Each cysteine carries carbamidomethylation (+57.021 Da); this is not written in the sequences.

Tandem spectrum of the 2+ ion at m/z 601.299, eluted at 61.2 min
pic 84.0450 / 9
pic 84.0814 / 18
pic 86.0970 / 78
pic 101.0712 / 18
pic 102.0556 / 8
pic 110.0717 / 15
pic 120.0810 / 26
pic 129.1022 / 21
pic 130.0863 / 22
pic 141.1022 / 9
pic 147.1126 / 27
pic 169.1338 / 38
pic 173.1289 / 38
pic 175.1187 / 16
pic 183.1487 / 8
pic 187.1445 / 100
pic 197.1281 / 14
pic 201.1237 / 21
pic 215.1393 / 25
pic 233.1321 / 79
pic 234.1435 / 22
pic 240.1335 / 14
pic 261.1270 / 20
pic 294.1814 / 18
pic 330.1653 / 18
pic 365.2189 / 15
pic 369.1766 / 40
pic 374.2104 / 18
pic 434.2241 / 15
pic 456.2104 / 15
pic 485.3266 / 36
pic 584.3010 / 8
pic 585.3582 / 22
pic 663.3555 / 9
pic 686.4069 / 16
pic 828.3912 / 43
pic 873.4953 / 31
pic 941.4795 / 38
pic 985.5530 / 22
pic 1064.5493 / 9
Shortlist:
1) M[Oxidation]LLSNFDAFK (0.99)
Modified residues: oxidation on M1; Intensity explained: 43%; Cleavages seen: 5 of 9; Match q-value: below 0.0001; Protein: GH22837p (neo, Q9VAG2); Neutral mass: 1200.583 Da; Order not fixed by the main ion series: M1-L2, S4-D7
Fragment matches: 84.0814 imm. K-NH3, 86.0970 imm. L/I, 120.0810 imm. F, 129.1022 y1-H2O, 130.0863 y1-NH3, 147.1126 y1, 197.1281 b2-CH4SO, 233.1321 a2, 261.1270 b2, 294.1814 y2, 365.2189 y3, 374.2104 b3, 828.3912 y7, 941.4795 y8

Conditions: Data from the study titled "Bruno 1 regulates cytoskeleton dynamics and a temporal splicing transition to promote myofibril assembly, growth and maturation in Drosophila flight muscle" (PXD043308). Taxon: Drosophila melanogaster. Recorded for this sample: material: flight muscle. Cleaved with trypsin. Instrument and fragmentation method: Q Exactive HF, HCD.